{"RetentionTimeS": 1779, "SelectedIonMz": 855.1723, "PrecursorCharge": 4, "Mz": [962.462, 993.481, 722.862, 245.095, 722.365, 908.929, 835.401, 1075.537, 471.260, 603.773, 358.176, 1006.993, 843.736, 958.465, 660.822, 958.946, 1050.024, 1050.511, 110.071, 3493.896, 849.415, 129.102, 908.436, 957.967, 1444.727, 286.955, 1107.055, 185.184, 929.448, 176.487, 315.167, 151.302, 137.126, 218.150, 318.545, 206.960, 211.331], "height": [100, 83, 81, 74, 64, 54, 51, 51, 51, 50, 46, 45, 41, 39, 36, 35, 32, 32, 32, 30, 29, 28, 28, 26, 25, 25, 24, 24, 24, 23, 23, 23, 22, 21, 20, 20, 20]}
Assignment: SQFEKGEGVPM(ox)LIAVEQDPSGNTHDIGLAYAK - 0.90
Elemental formula: C149H233N39O51S; Monoisotopic mass: 3416.6558 Da; Precursor error: +1.2 ppm; Matched intensity: 49%; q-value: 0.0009; Species: Eubacterium maltosivorans; Measured neutral mass: 3416.660 Da; Stretches of unproven order: S1-V9, P10-M11, E16-D18, P19-Y30, A31-K32
What each peak is: Imm-H 110.07; y1-H2O 129.10; y2 218.15; internal EKG 315.17; internal PM(ox)L 358.18; b11^2 603.77; y14^2 722.37; y14^2 isotope 722.86; y16-NH3^2 835.40; y17^2 908.44; y18^2 957.97; y18^2 isotope 958.47; b9 962.46; y19^2 993.48; y20^2 1050.02

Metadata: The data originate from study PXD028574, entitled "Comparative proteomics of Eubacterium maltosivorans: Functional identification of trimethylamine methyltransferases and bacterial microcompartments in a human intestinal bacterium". Taxon: Eubacterium maltosivorans. The sample: material: cells; medium: basal medium with 2.5 g/L peptone and 2.5 g/L yeast extract; treatment: carnitine; dose: 20 mM; time: late exponential phase. Digested with trypsin. Instrument: Orbitrap Exploris 480 (fragmentation by HCD).